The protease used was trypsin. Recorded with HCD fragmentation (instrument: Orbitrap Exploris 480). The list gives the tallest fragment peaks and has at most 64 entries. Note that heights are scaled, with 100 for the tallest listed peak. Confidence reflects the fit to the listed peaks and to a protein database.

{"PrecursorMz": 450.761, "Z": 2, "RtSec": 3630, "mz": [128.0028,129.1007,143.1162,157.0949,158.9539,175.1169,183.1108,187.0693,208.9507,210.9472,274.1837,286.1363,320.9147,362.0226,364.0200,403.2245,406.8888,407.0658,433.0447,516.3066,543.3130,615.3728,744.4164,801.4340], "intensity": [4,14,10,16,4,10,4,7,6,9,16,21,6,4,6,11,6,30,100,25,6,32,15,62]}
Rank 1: VGEVIEVR, probability 99%
PTMs: none
Chemical formula: C39H69N11O13
Monoisotopic mass: 899.5076 Da
Matched intensity: 54%
Backbone bonds with an ion: 7 of 7
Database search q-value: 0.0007
Precursor neutral mass: 899.507 Da
Fragment assignments: 129.10 a2, 157.09 b2, 175.12 y1, 187.07 internal-GE, 274.18 y2, 286.14 b3, 403.22 y3, 516.31 y4, 615.37 y5, 744.42 y6, 801.43 y7